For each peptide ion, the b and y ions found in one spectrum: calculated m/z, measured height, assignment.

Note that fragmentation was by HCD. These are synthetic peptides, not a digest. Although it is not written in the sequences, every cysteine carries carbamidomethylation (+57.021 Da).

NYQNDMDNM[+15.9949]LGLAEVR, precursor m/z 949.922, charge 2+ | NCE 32
Masse 1493.672, Int. 228 y(13)
Masse 1379.629, Int. 208 y(12)
Masse 1264.602, Int. 95 y(11)
Masse 1133.562, Int. 320 y(10)
Masse 1018.535, Int. 339 y(9)
Masse 904.492, Int. 108 y(8)
Masse 757.457, Int. 355 y(7)
Masse 644.373, Int. 999 y(6)
Masse 587.351, Int. 98 y(5)
Masse 474.267, Int. 519 y(4)
Masse 406.172, Int. 305 b(3)
Masse 403.230, Int. 310 y(3)
Masse 278.114, Int. 214 b(2)
Masse 274.187, Int. 573 y(2)
Masse 175.119, Int. 335 y(1)

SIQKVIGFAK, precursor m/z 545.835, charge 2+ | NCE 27
Masse 944.556, Int. 208 b(9)
Masse 890.546, Int. 999 y(8)
Masse 873.519, Int. 346 b(8)
Masse 762.487, Int. 830 y(7)
Masse 726.451, Int. 71 b(7)
Masse 669.429, Int. 188 b(6)
Masse 634.392, Int. 787 y(6)
Masse 556.345, Int. 302 b(5)
Masse 535.324, Int. 478 y(5)
Masse 502.319, Int. 188 y(9)++
Masse 457.277, Int. 82 b(4)
Masse 445.777, Int. 748 y(8)++
Masse 437.263, Int. 875 b(8)++
Masse 422.240, Int. 395 y(4)
Masse 381.747, Int. 18 y(7)++
Masse 365.218, Int. 80 y(3)
Masse 329.182, Int. 327 b(3)
Masse 218.150, Int. 257 y(2)
Masse 201.123, Int. 514 b(2)
Masse 147.113, Int. 412 y(1)

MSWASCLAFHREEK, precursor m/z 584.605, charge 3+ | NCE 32
Masse 1347.647, Int. 47 y(11)
Masse 1276.610, Int. 116 y(10)
Masse 1189.578, Int. 45 y(9)
Masse 1029.548, Int. 164 y(8)
Masse 916.464, Int. 352 y(7)
Masse 845.426, Int. 235 y(6)
Masse 810.883, Int. 867 y(13)++
Masse 767.367, Int. 667 y(12)++
Masse 698.358, Int. 213 y(5)
Masse 674.327, Int. 999 y(11)++
Masse 638.809, Int. 584 y(10)++
Masse 595.293, Int. 124 y(9)++
Masse 561.299, Int. 142 y(4)
Masse 276.155, Int. 46 y(2)
Masse 219.080, Int. 156 b(2)
Masse 147.113, Int. 235 y(1)

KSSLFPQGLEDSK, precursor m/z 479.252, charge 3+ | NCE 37
Masse 873.431, Int. 138 y(8)
Masse 845.452, Int. 44 b(8)
Masse 788.430, Int. 10 b(7)
Masse 776.378, Int. 73 y(7)
Masse 660.372, Int. 80 b(6)
Masse 648.320, Int. 786 y(6)
Masse 591.298, Int. 115 y(5)
Masse 563.319, Int. 563 b(5)
Masse 478.214, Int. 293 y(4)
Masse 437.219, Int. 107 y(8)++
Masse 416.250, Int. 392 b(4)
Masse 349.172, Int. 308 y(3)
Masse 303.166, Int. 56 b(3)
Masse 234.145, Int. 999 y(2)
Masse 216.134, Int. 260 b(2)
Masse 147.113, Int. 216 y(1)